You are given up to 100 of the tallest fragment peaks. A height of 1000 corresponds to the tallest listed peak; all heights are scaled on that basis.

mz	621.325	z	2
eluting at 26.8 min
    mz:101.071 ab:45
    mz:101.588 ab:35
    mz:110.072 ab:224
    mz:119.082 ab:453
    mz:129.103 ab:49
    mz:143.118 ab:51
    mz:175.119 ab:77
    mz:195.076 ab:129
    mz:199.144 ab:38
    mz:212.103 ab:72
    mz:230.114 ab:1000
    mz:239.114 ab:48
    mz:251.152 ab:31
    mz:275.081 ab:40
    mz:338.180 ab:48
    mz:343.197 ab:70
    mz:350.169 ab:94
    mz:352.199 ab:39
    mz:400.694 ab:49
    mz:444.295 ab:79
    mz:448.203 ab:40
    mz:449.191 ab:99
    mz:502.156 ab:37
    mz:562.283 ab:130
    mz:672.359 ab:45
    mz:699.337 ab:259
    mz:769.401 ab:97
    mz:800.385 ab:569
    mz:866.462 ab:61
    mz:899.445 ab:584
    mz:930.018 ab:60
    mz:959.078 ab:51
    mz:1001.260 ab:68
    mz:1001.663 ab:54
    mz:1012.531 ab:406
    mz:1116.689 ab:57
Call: TQIVTHLC(cam)NR [almost certain]
Mods: carbamidomethylation on C8
Theoretical neutral mass: 1240.6346 Da
Cleavages seen: 7 of 9
Protein match: Transcription elongation factor GreA (greA, A0A0B7GV08)
Position in protein: 99-108
Residues the ladder does not order: T1-Q2, C8-N9
Peaks accounted for:
101.071 → imm(Q)
110.072 → imm(H)
175.119 → y1
212.103 → b2-H2O
230.114 → b2
239.114 → internal TH
251.152 → internal HL
275.081 → internal C(cam)N
338.180 → internal VTH
343.197 → b3
350.169 → y5²⁺
352.199 → internal THL
400.694 → y6²⁺
449.191 → y3
562.283 → y4
699.337 → y5
800.385 → y6
899.445 → y7
1012.531 → y8

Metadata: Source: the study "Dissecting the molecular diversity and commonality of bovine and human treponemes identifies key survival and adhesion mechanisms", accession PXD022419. Sample details: material: cell pellet. Proteolysis: trypsin. Spectra from Q Exactive.